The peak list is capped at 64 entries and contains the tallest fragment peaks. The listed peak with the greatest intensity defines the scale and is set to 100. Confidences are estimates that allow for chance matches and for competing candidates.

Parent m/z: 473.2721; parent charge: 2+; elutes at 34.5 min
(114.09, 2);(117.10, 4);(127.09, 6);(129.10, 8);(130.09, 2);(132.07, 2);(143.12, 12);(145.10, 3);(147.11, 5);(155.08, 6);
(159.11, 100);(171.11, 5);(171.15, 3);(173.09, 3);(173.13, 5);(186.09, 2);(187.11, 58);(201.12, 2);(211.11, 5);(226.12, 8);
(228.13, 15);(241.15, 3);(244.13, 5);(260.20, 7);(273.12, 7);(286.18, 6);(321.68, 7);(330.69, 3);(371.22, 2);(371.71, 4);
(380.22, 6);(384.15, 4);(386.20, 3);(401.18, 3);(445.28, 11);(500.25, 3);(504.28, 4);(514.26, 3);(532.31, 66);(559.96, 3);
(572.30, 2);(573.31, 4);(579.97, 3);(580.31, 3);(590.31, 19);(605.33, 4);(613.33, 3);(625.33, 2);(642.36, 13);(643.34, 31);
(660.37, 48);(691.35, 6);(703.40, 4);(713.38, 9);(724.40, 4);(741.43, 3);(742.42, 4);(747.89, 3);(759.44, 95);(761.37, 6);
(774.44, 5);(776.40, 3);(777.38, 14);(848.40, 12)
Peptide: SVVQSGQLK (prob. 0.99)
Modifications: none
Chemical formula: C40H72N12O14
Calculated monoisotopic mass: 944.5291 Da
Explained intensity: 72%
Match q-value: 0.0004
Source protein: Cytosolic endo-beta-N-acetylglucosaminidase (ENGASE, Q8NFI3)
Position in protein: 273-281
Observed mass: 944.530 Da
Order not shown by the fragments: S1-V2, G6-Q7
Peak labels: y1 at 147.11 | y2 at 260.20 | y4 at 445.28 | y5 at 532.31 | y6 at 660.37 | y6 2+ at 330.69 | y7 at 759.44 | y7 2+ at 380.22 | b2 at 187.11 | b3 at 286.18 | y1-H2O at 129.10 | y1-NH3 at 130.09 | y6-H2O at 642.36 | y6-NH3 at 643.34 | y6-H2O 2+ at 321.68 | y7-H2O at 741.43 | y7-NH3 at 742.42 | y7-H2O 2+ at 371.22 | y7-NH3 2+ at 371.71 | a2 at 159.11 | int. GQ at 186.09 | int. VQ at 228.13 | int. QSG at 273.12 | int. SGQL at 386.20 | int. QSGQ at 401.18
Probable co-eluting peptide: ATALPTGTSK (2+), giving b2 at 173.09 | b3 at 244.13 | y6 at 590.31 | y7 at 703.40 | b8 at 713.38 | y8 at 774.44

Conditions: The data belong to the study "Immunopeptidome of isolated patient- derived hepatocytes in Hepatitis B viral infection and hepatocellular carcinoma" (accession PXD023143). The origin of the sample is Homo sapiens. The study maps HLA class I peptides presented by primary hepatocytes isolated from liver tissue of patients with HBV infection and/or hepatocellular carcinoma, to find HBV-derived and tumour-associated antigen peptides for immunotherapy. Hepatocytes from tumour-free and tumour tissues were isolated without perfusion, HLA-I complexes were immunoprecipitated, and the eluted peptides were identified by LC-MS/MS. Experimental condition: extract: HLA-I bound peptides (immunoprecipitation). The peptides were not produced by a protease digestion step. Fragmentation by HCD; spectra measured on Orbitrap Fusion Lumos.